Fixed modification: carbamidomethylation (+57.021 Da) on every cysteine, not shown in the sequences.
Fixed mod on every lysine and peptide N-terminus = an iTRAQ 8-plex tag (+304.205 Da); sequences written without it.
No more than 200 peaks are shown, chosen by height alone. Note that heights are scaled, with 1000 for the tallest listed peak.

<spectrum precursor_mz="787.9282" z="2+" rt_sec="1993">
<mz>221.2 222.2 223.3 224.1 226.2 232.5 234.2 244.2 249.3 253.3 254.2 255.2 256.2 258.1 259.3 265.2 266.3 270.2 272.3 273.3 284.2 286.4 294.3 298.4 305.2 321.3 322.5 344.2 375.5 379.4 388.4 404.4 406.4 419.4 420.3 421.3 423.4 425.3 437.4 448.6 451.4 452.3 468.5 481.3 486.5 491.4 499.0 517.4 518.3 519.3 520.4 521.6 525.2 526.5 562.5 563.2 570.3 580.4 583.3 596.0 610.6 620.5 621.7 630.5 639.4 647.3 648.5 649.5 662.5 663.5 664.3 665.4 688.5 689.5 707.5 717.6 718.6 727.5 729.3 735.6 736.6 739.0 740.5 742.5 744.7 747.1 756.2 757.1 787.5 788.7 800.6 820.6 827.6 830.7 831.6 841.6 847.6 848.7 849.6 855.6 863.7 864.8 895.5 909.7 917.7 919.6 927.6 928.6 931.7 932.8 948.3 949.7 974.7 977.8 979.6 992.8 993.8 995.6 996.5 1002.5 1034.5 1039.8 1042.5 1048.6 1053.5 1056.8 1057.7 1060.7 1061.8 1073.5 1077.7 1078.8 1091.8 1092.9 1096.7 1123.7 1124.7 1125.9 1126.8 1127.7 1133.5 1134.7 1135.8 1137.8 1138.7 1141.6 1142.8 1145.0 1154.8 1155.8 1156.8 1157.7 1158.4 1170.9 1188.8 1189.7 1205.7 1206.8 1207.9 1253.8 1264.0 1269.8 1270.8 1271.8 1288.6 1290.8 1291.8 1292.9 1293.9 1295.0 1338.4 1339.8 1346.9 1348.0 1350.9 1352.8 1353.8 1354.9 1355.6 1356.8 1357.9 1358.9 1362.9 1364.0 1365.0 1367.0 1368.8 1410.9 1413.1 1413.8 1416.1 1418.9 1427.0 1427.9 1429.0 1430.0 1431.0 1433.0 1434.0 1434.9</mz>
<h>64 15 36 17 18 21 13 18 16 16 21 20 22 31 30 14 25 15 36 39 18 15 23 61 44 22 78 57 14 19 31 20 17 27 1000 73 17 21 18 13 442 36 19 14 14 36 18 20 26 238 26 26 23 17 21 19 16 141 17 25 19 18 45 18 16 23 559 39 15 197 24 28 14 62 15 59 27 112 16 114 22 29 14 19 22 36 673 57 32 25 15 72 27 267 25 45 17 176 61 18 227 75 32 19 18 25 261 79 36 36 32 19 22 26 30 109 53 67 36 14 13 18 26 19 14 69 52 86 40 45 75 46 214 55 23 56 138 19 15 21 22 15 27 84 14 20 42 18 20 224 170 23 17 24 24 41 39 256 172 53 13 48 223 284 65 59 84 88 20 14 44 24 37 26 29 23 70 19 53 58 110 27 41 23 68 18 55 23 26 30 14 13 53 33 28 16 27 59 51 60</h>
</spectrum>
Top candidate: DVESLM(+15.99)EK
Estimated confidence: near certain, 99%
Modifications: oxidation on M6
Molecular formula: C53[13C]14H115N15[15N]2O23S
Monoisotopic mass: 1573.8483 Da
Precursor mass error: -4.1 ppm
Share of listed intensity explained: 37%
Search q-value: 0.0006
Observed mass: 1573.842 Da
Labelled peaks:
451.4	y1
580.4	y2
727.5	y3
927.6	y5
1155.8	y7
420.3	b1
519.3	b2
648.5	b3
735.6	b4
848.7	b5
995.6	b6
1124.7	b7
1137.8	y7-H2O
830.7	b5-H2O
491.4	a2
421.3	b1 M+1
452.3	y1 M+1
520.4	b2 M+1
649.5	b3 M+1
736.6	b4 M+1
831.6	b5-H2O M+1
849.6	b5 M+1
928.6	y5 M+1
996.5	b6 M+1
1138.7	y7-H2O M+1
1156.8	y7 M+1

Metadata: The sample material stems from Rattus rattus. Recorded for this sample: material: INS-1E insulinoma cells; strain: INS-1E. The enzyme used for digestion was trypsin. Run on LTQ Orbitrap Velos, fragmented with CID. MS2 resolution: low (0.5 m/z tolerance).